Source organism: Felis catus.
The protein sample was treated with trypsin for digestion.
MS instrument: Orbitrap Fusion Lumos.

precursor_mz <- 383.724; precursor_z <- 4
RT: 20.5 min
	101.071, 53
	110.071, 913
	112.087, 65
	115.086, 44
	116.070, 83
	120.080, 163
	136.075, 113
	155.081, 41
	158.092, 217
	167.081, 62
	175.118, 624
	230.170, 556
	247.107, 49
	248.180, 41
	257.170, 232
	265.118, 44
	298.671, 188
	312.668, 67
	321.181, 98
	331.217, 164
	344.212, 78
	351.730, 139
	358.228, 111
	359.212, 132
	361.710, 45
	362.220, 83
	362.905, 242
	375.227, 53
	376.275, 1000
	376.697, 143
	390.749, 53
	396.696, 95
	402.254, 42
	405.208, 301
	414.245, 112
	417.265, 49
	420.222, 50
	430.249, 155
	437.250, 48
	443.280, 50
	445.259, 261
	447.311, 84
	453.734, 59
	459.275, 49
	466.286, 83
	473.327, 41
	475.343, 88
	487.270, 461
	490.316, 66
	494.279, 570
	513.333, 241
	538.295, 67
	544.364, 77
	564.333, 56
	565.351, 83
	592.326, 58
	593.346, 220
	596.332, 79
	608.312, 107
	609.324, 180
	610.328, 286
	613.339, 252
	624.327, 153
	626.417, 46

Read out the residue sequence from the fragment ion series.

Precursor (4+) at m/z 383.724: neutral mass 1530.867 Da.

y-ion series, C-terminus onward, starting at 19.018 (water plus a proton):
y1 376.275: +357.257 = K(+229.16)
y2 513.333: +137.058 = H
y3 626.417: +113.084 = L/I
Subtract the last y ion from the whole peptide (MH+): 905.46 = unidentified residues

The b-ion series, read from the N-terminus, with a start of 1.007 (one proton):
b1 359.212: +358.205 = E with the terminal +229.16
b2 430.249: +71.037 = A
b3 487.270: +57.021 = G
b4 624.327: +137.057 = H

b 624.327 plus y 626.417 differs from the neutral mass plus two protons by 282.14 = unidentified residues

Sequence with mass gaps: [TMT6plex]-EAGH<gap 282.14>LHK[TMT6plex]. L is written for L/I.

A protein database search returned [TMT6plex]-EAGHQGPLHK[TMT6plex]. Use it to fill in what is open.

QGP accounts for the 282.14 gap (calc. 282.133).
Peptide mass: 1530.867 Da (calculated).

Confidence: 0.99
Fragment annotation: y1 = 376.28 | imm(H) = 110.07 | whole tag = 230.17 | b3 = 487.27 | b6^2+ = 405.21 | y2 = 513.33 | y2^2+ = 257.17 | a1 = 331.22 | b2 = 430.25 | b4 = 624.33 | b5^2+ = 376.70 | b1 = 359.21 | b6-NH3^2+ = 396.70 | a4 = 596.33 | b4^2+ = 312.67 | b7^2+ = 453.73 | imm(Q) = 101.07 | y5^2+ = 390.75 | a3 = 459.28 | y3 = 626.42 | a2 = 402.25 | internal GP = 155.08